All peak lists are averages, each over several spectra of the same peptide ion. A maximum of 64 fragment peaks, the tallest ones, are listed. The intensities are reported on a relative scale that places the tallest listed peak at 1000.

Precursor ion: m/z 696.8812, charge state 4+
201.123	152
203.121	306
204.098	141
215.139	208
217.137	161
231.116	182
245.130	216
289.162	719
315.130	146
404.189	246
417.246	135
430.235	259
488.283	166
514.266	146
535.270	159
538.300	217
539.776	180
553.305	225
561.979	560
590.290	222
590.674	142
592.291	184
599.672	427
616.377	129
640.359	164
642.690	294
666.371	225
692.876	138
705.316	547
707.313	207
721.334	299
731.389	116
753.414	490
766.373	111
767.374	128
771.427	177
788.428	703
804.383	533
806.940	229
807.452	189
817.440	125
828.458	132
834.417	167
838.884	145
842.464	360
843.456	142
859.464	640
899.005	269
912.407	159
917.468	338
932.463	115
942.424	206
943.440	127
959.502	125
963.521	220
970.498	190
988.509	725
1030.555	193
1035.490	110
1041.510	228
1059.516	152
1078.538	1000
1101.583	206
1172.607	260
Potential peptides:
  VIEPRYTELLN[Deamidated]LVNEEILQLQEK (weak)
  VIEPRYTELLNLVN[Deamidated]EEILQLQEK (very weak)
The peaks do not settle the modification site.
Peak identities (best match):
| m/z | ion |
|---|---|
| 430.24 | b7 2+ |
| 771.43 | b13 2+ |
| 828.46 | b14 2+ |
| 842.46 | y14 2+ |
| 859.46 | b7 |
| 899.01 | y15 2+ |
| 963.52 | y16 2+ |
| 970.50 | b8-H2O |
| 988.51 | b8 |
| 1101.58 | b9 |

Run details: In terms of species, the sample is from Escherichia coli. Fragmentation type: HCD.